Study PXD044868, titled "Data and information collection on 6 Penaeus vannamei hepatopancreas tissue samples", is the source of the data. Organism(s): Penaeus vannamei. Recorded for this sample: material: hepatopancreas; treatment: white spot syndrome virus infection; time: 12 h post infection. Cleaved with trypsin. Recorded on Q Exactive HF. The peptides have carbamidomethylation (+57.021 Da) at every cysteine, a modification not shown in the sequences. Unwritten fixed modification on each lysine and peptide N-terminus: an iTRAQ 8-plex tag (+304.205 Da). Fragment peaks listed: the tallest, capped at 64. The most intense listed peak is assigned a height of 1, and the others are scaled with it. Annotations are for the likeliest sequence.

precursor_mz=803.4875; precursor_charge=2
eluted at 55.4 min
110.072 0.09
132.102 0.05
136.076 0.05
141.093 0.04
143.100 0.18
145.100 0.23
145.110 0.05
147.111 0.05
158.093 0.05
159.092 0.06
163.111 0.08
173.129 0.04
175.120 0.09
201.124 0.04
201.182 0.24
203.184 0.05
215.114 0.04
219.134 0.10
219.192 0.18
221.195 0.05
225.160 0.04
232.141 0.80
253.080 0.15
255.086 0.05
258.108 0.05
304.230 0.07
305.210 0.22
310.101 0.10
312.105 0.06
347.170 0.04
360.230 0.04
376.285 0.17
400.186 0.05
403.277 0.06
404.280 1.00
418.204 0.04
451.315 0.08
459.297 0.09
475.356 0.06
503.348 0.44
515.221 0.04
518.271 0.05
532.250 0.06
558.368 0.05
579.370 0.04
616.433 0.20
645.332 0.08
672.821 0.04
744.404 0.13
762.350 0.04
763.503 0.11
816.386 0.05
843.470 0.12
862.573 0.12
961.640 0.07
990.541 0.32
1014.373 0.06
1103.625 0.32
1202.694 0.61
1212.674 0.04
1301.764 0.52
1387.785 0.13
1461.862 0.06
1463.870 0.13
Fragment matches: 175.120 -> y1 | 232.141 -> y2 | 347.170 -> y3 | 418.204 -> y4 | 532.250 -> y5 | 645.332 -> y6 | 744.404 -> y7 | 843.470 -> y8 | 990.541 -> y9 | 1103.625 -> y10 | 1202.694 -> y11 | 404.280 -> b1 | 503.348 -> b2 | 616.433 -> b3 | 763.503 -> b4 | 862.573 -> b5 | 961.640 -> b6 | 158.093 -> y1-NH3 | 215.114 -> y2-NH3 | 515.221 -> y5-NH3 | 376.285 -> a1 | 475.356 -> a2 | 360.230 -> internal-VIF | 459.297 -> internal-VIFV
Likeliest peptide: VVIFVVINADGR
Conf.: very strong, 99%
PTMs: only the fixed ones; Formula: C67[13C]7H124N19[15N]O19; Calculated monoisotopic mass: 1604.9557 Da; Cleavages seen: 11 of 11; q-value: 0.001; Order taken from the database: none